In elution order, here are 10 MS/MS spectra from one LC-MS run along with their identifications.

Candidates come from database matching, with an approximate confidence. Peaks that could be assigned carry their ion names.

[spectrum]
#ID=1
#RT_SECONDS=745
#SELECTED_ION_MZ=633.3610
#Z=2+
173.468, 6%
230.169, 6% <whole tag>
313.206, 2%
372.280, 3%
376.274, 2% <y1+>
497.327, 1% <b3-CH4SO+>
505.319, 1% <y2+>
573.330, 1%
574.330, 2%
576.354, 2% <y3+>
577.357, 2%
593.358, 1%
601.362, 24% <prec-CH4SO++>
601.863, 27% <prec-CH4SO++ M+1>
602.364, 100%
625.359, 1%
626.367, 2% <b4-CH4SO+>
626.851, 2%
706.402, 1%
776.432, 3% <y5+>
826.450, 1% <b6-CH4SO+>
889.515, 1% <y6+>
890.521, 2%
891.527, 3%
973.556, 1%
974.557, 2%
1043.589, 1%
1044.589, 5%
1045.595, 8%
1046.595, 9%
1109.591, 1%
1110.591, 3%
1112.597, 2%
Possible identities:
1) (+229.16)-M(+15.99)IAEAEK(+229.16): fairly confident, 90%
Cleavages seen: 5 of 6; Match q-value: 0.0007

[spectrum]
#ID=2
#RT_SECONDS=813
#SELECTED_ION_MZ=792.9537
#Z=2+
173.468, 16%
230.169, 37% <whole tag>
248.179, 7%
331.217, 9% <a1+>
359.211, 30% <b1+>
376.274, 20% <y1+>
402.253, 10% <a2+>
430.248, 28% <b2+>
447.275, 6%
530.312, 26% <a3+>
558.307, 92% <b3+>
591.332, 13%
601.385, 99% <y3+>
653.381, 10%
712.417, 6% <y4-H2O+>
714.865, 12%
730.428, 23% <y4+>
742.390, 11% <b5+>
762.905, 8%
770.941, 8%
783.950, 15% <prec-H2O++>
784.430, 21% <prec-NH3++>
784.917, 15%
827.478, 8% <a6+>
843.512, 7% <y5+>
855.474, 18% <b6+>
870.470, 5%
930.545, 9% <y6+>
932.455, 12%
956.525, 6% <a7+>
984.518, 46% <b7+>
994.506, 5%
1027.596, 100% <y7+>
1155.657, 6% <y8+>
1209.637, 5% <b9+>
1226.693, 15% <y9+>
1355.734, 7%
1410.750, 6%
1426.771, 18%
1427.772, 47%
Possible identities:
1) (+229.16)-EAQPSIEPQK(+229.16): confident, 99%
Cleavages seen: 8 of 9; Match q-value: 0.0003; Protein: BTB domain-containing protein (CTHT_0050450, G0SD17)
Likely interfering peptide: (+229.16)-VFDEPDRPQPR, charge 2, m/z 792.92; its peaks: b3+ 591.332, y5+ 653.381, b6+ 932.455, y8+ 994.506

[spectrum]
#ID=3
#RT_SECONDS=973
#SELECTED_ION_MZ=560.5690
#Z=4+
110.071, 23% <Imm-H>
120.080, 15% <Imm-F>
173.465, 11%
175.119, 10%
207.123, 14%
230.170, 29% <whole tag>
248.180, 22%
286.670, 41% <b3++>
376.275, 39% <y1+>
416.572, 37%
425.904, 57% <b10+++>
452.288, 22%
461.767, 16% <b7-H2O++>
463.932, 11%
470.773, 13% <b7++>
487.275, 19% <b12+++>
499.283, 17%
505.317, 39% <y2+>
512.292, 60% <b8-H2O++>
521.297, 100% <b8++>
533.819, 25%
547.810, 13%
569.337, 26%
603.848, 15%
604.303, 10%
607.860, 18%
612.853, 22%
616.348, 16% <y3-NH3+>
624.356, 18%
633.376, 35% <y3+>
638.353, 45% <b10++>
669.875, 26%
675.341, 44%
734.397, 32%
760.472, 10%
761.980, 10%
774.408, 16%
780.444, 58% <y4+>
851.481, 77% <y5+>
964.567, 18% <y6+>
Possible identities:
1) (+229.16)-RADAPVTTPHIAFQEK(+229.16): confident, 99%
Cleavages seen: 9 of 15; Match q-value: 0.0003; Protein: GTPase-activating protein for-like protein (CTHT_0033600, G0S5U0)

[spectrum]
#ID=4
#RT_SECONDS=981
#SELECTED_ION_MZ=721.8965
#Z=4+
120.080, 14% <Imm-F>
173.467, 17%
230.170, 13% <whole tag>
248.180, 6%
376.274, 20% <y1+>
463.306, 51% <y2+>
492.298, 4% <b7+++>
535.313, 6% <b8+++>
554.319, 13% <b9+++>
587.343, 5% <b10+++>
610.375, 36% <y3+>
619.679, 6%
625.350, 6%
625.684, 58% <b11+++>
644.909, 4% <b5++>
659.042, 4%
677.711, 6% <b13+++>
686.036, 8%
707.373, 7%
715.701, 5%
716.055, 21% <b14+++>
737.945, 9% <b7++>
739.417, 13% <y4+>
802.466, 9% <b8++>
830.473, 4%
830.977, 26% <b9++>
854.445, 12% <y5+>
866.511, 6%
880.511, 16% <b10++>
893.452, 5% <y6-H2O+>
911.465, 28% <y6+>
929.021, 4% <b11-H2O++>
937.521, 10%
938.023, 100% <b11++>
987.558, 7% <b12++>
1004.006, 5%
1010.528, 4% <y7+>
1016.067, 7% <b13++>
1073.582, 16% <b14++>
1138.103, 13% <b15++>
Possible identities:
1) (+229.16)-K(+229.16)K(+229.16)TNEGEEGVDVGDEFSK(+229.16): confident, 99%
Cleavages seen: 12 of 17; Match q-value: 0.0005; Protein: Large ribosomal subunit protein mL54 (CTHT_0060210, G0SEZ2)

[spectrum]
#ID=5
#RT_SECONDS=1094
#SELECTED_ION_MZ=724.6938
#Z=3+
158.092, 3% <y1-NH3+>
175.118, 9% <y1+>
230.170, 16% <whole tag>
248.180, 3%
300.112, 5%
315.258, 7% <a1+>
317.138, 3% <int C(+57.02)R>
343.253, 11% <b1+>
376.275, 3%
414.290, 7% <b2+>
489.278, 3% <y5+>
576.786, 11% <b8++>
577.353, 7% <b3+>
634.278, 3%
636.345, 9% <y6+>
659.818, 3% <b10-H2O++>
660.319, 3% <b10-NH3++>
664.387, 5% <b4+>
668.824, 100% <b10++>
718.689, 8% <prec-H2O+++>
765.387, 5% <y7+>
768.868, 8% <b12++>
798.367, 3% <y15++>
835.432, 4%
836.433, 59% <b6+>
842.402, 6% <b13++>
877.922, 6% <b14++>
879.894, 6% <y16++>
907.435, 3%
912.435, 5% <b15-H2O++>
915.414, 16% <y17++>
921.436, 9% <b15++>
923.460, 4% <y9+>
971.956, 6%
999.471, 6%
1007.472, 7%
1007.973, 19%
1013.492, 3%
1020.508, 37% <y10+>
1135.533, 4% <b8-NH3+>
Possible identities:
1) (+229.16)-IAYSGDC(+57.02)RPSAEFASVGR: confident, 99%
Cleavages seen: 14 of 17; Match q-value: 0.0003; Protein: ribonuclease Z (CTHT_0022280, G0S423)

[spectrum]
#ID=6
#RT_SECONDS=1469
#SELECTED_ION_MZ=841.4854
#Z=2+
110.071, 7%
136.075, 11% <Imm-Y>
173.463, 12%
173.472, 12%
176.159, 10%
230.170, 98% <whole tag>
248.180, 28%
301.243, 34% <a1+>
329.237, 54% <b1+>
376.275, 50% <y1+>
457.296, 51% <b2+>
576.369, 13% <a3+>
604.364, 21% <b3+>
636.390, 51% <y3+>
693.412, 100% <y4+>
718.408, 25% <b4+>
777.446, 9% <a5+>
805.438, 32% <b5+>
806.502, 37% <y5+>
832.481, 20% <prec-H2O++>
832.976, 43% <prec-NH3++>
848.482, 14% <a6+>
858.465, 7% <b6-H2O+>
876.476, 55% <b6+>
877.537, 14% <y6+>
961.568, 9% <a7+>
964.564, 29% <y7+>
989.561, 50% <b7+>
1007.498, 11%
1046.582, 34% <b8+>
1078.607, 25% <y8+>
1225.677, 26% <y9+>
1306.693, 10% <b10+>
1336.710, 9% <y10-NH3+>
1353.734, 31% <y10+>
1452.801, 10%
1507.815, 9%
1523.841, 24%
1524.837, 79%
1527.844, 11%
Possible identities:
1) (+229.16)-VQFNSALGPYK(+229.16): confident, 99%
Cleavages seen: 9 of 10; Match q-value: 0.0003; Protein: Glutamate dehydrogenase (CTHT_0027970, G0S7F6)

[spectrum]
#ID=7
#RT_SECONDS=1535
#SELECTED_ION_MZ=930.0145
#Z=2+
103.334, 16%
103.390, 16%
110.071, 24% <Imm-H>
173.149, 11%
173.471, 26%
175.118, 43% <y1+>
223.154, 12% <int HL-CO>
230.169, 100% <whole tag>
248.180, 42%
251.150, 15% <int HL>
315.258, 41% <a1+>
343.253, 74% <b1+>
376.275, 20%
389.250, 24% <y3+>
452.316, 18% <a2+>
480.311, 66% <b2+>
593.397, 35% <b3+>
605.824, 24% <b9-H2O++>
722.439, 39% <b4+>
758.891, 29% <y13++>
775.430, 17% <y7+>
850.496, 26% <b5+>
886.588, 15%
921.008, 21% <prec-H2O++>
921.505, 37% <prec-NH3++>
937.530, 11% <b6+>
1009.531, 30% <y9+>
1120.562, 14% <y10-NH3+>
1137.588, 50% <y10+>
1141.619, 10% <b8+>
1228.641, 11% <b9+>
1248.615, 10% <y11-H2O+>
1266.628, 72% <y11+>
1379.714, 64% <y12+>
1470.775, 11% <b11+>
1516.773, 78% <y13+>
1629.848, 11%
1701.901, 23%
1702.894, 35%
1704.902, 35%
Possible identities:
1) (+229.16)-LHLEQSFGSIETLR: confident, 99%
Cleavages seen: 11 of 13; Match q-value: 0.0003; Protein: Putative 37S ribosomal protein (CTHT_0066870, G0SGM5)

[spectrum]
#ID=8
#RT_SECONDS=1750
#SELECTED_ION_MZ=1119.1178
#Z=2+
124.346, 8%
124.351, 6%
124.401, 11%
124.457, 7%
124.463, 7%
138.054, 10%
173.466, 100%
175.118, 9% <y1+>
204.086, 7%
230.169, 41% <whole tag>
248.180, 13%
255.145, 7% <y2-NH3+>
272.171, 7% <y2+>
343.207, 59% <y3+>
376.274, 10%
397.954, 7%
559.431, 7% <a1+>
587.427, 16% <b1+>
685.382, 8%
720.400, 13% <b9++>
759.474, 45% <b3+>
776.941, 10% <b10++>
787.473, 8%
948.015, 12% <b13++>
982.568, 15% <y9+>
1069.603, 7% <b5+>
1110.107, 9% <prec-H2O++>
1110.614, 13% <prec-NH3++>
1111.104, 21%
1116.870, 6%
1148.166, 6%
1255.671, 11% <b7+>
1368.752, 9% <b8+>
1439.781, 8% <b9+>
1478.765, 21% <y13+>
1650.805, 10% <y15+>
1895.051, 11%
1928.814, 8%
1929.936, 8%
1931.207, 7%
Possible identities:
1) (+229.16)-K(+229.16)GDYFGELALLNDAPR: confident, 99%
Cleavages seen: 10 of 15; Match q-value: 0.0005; Protein: cAMP-dependent protein kinase regulatory subunit (CTHT_0052350, G0SDM9)

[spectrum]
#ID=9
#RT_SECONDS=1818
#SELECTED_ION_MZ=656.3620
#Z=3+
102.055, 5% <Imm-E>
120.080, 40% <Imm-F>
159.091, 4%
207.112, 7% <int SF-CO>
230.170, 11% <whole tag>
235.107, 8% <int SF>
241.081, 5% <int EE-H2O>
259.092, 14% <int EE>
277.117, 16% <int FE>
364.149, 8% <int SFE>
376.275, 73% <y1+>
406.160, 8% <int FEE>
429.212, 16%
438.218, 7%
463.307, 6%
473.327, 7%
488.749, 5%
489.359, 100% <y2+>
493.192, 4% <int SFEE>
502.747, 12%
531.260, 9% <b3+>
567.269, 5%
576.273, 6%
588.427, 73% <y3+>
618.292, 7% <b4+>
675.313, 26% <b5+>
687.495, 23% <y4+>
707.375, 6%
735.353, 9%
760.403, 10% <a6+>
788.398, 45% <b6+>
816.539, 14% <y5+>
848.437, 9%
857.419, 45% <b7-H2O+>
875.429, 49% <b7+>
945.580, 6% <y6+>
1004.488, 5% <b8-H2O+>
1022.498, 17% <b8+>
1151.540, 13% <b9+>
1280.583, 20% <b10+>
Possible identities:
1) (+229.16)-GEDSGLSFEEVVLK(+229.16): confident, 99%
Cleavages seen: 11 of 13; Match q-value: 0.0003; Protein: Threonine synthase (CTHT_0002020, G0RZ80)

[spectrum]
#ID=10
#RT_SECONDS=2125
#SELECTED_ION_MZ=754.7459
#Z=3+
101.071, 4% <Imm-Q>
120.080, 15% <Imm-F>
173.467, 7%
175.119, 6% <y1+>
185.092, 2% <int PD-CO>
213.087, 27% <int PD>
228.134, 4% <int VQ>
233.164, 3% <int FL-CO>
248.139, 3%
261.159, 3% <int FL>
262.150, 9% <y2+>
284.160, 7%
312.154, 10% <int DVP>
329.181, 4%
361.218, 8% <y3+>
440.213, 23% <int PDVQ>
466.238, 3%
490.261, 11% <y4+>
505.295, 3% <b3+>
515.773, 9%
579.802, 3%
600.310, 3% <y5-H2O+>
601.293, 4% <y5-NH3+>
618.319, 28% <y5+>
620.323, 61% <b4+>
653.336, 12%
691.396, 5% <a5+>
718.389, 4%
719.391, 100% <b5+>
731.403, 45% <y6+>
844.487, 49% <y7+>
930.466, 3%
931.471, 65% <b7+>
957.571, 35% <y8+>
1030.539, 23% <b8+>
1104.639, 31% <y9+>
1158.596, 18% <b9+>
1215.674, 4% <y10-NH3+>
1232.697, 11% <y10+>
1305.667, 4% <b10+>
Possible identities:
1) (+229.16)-FGADVPDVQFLLLQEVSR: confident, 99%
Cleavages seen: 14 of 17; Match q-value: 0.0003; Protein: Putative RNA-binding protein (CTHT_0016200, G0S271)

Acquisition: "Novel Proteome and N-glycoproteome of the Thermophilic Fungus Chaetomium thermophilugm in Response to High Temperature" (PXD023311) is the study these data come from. The sample analysed here came from Thermochaetoides thermophila. Sample details: strain: CGMCC 3.17990; material: mycelium; medium: CCM medium; time: 3 days growth; temperature: 30, 50 and 55 °C mixed in one TMT set; fraction: 8. Peptides were generated by digestion with trypsin. Fragment spectra were generated by HCD and measured on Q Exactive Plus.